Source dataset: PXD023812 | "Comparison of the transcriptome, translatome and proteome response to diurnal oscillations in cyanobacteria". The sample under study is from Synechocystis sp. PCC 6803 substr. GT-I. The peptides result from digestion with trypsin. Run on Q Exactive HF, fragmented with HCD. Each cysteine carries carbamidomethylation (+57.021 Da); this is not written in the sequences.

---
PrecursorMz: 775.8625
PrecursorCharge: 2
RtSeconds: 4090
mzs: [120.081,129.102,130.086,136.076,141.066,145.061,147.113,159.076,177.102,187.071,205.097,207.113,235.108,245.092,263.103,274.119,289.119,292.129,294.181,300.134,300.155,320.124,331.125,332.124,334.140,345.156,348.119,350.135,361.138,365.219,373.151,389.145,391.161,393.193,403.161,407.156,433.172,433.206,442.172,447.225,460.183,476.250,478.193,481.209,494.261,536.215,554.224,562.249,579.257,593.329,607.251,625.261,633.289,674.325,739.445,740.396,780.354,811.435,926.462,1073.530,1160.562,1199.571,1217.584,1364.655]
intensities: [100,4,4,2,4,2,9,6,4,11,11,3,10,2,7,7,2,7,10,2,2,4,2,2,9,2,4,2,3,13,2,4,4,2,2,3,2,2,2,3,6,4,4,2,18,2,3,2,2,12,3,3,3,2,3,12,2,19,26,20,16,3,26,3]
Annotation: [(120.081, "imm. F"), (1217.584, "y11"), (926.462, "y8"), (1073.530, "y9"), (811.435, "y7"), (494.261, "y4"), (1160.562, "y10"), (365.219, "y3"), (740.396, "y6"), (593.329, "y5"), (205.097, "internal FG"), (187.071, "b2"), (294.181, "y2"), (235.108, "internal SF"), (334.140, "b3"), (147.113, "y1"), (292.129, "internal FGS"), (274.119, "internal FGS-H2O"), (263.103, "internal DF"), (460.183, "b5-H2O"), (159.076, "a2"), (320.124, "internal DFG"), (478.193, "b5"), (177.102, "internal FG-CO"), (391.161, "b4"), (130.086, "y1-NH3"), (129.102, "y1-H2O"), (476.250, "y4-H2O"), (1364.655, "y12"), (1199.571, "y11-H2O"), (207.113, "internal SF-CO"), (607.251, "b6-H2O"), (447.225, "internal AFVE"), (625.261, "b6"), (407.156, "internal DFGS"), (433.206, "internal DAFV"), (373.151, "b4-H2O"), (145.061, "internal GS"), (350.135, "internal SFD"), (300.155, "internal VEA"), (332.124, "internal SFD-H2O"), (481.209, "internal FDAF")]
Plausible peptides:
1. ADFGSFDAFVEAFK, 99%
Error: +1.0 ppm | Share of listed intensity explained: 89% | Backbone bonds with an ion: 12 of 13 | Protein's organism: Synechocystis sp. | Observed mass: 1549.710 Da | Cleavage: one end was not made by the enzyme